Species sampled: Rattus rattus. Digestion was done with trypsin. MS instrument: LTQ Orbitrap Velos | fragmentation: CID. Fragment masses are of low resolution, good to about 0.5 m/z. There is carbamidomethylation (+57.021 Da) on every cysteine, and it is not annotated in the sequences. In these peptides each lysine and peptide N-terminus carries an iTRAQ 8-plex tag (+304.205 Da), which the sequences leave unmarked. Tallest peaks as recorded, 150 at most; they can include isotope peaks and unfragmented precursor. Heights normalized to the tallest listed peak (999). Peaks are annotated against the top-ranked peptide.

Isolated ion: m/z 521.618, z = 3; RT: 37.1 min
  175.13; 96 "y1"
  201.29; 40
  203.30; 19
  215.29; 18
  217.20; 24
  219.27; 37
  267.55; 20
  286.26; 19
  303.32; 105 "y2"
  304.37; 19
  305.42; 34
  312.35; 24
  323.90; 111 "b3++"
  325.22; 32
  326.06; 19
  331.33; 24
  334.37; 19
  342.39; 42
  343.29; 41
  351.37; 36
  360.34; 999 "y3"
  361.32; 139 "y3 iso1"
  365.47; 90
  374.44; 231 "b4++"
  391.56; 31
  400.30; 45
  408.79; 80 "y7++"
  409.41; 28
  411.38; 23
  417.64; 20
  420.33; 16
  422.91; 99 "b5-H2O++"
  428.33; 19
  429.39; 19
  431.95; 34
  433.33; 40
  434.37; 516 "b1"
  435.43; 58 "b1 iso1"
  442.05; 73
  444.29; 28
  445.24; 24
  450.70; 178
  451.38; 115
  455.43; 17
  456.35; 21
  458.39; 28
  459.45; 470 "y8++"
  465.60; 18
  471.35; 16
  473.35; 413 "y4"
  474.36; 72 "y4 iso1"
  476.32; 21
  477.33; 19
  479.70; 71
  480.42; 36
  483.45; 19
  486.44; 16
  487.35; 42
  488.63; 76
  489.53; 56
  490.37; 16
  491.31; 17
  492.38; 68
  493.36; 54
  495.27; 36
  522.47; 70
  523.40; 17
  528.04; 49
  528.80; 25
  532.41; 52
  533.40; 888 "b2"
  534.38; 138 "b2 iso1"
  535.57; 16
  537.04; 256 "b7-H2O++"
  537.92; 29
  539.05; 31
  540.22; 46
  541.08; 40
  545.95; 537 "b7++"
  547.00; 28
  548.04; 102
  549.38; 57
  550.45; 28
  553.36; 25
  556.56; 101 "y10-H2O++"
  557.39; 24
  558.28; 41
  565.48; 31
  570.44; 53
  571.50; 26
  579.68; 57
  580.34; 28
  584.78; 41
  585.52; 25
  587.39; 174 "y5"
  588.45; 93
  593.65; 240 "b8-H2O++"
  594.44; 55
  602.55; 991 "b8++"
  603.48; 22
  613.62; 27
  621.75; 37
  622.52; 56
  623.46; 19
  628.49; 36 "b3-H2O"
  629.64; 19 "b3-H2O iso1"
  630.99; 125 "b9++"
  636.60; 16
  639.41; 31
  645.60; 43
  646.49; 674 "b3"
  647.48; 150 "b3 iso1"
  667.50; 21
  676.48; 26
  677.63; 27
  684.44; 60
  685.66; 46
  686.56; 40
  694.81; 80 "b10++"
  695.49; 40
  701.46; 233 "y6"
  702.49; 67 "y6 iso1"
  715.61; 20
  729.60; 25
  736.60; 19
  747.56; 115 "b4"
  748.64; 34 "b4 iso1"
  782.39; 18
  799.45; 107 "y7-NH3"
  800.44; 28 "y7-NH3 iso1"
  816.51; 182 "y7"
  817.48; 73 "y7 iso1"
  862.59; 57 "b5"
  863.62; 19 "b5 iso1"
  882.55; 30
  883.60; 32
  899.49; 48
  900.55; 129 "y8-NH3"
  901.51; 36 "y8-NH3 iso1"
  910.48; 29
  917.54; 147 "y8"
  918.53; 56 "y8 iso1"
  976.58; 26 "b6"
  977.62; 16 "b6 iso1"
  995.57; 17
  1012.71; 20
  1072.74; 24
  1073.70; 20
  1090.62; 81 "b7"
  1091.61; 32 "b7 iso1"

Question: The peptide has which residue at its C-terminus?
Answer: Arginine, i.e. R.

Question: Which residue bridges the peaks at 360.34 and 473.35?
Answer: The gap equals 113.01 and corresponds to leucine or isoleucine (L/I), which has a residue mass of 113.08.

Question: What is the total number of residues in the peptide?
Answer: The peptide has 11 residues.

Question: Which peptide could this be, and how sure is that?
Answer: EVLTDNNLGQR (confidence 0.99)

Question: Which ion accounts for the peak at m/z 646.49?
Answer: mz=646.49; ion=b3; description=the first 3 residues (EVL), charge 1+

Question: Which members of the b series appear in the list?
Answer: b1, b2, b3, b4, b5, b6, b7, b8, b9 and b10.